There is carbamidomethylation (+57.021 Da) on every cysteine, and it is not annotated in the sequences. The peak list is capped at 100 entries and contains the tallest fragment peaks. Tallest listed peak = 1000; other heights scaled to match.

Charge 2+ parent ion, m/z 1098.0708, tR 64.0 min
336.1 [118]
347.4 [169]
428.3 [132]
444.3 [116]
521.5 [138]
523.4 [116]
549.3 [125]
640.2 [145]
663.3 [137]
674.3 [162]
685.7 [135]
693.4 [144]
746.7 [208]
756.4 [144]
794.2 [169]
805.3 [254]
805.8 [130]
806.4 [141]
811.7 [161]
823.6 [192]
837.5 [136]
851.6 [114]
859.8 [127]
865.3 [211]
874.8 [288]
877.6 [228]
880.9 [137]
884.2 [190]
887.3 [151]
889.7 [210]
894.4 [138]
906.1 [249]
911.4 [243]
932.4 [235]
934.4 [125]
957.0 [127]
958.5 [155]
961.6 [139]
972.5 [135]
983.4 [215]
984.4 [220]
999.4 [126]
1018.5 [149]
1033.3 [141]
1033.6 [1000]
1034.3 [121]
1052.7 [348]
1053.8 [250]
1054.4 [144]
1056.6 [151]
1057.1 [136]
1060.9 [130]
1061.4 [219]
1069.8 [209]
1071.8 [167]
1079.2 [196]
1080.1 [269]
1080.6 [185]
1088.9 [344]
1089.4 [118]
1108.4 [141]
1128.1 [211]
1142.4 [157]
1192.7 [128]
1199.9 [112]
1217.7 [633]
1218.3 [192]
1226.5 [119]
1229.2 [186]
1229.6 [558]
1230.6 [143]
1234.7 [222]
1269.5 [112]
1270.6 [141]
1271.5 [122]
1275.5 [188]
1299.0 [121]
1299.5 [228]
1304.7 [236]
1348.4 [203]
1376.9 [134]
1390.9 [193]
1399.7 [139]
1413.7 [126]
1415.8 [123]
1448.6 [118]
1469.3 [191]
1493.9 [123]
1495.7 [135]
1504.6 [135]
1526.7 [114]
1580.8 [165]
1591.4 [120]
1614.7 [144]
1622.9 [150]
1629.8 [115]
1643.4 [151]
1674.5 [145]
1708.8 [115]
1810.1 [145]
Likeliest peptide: ALNSTYLQSPSHPVGQSLPAK
Probability: 0.90
Could also be: none
PTMs: none
Calculated mass: 2194.1382 Da
Mass error: -5.1 ppm
Intensity explained: 17%
From protein: cGMP-dependent protein kinase (AB1Y20_004372, A0AB34IWC7)
Precursor neutral mass: 2194.127 Da
Marked peaks: 428.3 is y4 | 1033.6 is y10 | 1217.7 is y12 | 1304.7 is y13 | 1708.8 is y16 | 1810.1 is y17 | 1299.5 is b12 | 1495.7 is b14 | 961.6 is b9-NH3 | 1088.9 is precursor-H2O++

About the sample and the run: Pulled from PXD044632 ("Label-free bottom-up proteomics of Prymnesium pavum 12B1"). Material from Prymnesium parvum was analysed. Conditions of this sample: strain: 12B1; material: lyophilized cell pellet; extract: tryptic peptides (urea/SDS lysate). The digestion used trypsin. Setup: Orbitrap Fusion, CID. Fragment tolerance: 0.5 m/z.